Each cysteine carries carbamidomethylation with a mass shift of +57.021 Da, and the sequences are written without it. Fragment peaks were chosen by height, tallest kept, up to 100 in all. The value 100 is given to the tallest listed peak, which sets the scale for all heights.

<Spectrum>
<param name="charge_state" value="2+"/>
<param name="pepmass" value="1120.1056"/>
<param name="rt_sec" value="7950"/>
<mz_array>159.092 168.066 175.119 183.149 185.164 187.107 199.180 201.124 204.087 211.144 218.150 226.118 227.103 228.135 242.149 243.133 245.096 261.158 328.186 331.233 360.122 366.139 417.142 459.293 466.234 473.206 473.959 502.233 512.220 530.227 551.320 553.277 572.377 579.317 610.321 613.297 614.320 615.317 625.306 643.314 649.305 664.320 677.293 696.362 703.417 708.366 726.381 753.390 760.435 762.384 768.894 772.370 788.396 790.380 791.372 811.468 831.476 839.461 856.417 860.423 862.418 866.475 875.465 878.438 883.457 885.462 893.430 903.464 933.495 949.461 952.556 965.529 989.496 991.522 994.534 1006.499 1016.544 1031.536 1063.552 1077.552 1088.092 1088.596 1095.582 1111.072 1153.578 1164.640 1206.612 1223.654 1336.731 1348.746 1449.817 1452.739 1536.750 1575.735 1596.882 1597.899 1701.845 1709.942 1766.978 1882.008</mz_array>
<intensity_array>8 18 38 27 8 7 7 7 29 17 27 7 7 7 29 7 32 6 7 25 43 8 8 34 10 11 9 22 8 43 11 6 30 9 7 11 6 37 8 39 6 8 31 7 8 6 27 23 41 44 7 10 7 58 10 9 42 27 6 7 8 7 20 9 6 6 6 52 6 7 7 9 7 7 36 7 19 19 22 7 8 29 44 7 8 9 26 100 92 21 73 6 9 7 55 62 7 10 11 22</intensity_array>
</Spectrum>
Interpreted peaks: 1223.65 = y11, 1336.73 = y12, 1449.82 = y13, 1597.90 = y14 isotope, 790.38 = b7, 1596.88 = y14, 903.46 = b8, 762.38 = a7, 1095.58 = y10, 360.12 = PM(ox)D internal, 530.23 = b5, 831.48 = y8, 760.44 = y7, 643.31 = b6, 615.32 = a6, 994.53 = y9, 459.29 = y4, 245.10 = PM(ox) internal, 677.29 = PM(ox)DGLF internal, 572.38 = y5, 242.15 = IQ internal, 726.38 = b7-CH4SO, 839.46 = b8-CH4SO, 183.15 = a2, 218.15 = y2, 1206.61 = y11-NH3, 331.23 = y3, 1063.55 = y19++, 502.23 = a5, 1882.01 = y17, 875.47 = a8, 1016.54 = b9, 211.14 = b2, 473.21 = b4, 1766.98 = y16, 1709.94 = y15, 772.37 = b7-H2O, 579.32 = b6-CH4SO, 512.22 = b5-H2O, 1088.09 = prec-CH4SO++, 417.14 = PM(ox)DG internal, 703.42 = y6, 625.31 = b6-H2O, 201.12 = y2-NH3, 1006.50 = y18-NH3++, 885.46 = b8-H2O, 261.16 = LF internal
Ranked matches: {"LPM(ox)DGLFLIQTYAGMLQLAK": "99%"}
Chemical formula: C103H167N23O28S2
Theoretical neutral mass: 2238.1792 Da
Precursor mass error: +7.8 ppm
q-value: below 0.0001
Protein: Cadherin-17 (CDH17, Q12864)
Taxon: Homo sapiens
Observed mass: 2238.197 Da
Order taken from the database: A19-K20

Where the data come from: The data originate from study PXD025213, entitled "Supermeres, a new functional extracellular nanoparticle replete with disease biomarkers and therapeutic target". The sample under study is from Homo sapiens. Enzymatic digestion was performed using trypsin. Spectra were recorded on Q Exactive Plus using HCD fragmentation.